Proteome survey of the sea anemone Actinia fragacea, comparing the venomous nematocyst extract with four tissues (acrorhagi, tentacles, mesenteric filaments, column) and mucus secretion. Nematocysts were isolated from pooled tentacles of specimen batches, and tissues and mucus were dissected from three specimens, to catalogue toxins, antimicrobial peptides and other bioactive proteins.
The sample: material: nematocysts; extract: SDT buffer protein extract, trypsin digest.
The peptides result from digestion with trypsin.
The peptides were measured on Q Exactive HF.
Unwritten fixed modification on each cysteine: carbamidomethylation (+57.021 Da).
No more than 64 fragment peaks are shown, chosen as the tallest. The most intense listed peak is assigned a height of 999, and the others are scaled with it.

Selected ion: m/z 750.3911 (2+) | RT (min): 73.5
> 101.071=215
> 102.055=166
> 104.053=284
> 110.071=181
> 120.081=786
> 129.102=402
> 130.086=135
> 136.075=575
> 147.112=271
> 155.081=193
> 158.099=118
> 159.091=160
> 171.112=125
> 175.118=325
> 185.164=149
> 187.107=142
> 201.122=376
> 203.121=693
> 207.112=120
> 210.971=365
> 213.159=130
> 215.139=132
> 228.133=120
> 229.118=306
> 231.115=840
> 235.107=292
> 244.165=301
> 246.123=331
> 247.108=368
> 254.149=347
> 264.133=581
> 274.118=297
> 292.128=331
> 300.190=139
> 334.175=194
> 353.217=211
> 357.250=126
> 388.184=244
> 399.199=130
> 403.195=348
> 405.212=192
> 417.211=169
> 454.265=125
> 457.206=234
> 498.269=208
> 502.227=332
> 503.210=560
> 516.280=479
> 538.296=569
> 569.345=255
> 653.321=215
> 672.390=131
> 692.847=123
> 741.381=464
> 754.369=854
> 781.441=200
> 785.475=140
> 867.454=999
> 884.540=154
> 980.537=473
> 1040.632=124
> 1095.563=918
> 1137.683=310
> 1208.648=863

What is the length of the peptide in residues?
The peptide is 12 residues long.

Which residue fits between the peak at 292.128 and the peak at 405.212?
A gap of 113.084 fits leucine or isoleucine (L/I), residue mass 113.084.

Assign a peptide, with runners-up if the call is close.
QYLDLLTDSIYR
Assignment confidence: 99%

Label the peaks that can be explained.
175.118 -> y(1) | 538.296 -> y(4) | 653.321 -> y(5) | 754.369 -> y(6) | 867.454 -> y(7) | 980.537 -> y(8) | 1095.563 -> y(9) | 1208.648 -> y(10) | 292.128 -> b(2) | 405.212 -> b(3) | 274.118 -> b(2)-H2O | 388.184 -> b(3)-NH3 | 502.227 -> b(4)-H2O | 503.210 -> b(4)-NH3 | 101.071 -> a(1) | 264.133 -> a(2) | 741.381 -> p-H2O(2+) | 201.122 -> internal SI | 215.139 -> internal LT | 229.118 -> internal LD | 136.075 -> immonium Y

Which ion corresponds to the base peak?
m/z 867.454 is y(7): the last 7 residues (LTDSIYR), charge 1+.

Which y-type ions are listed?
y1, y4, y5, y6, y7, y8, y9 and y10.

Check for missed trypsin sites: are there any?
The peptide contains none.

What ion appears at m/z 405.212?
It is b(3) at m/z 405.212: the first 3 residues (QYL), charge 1+.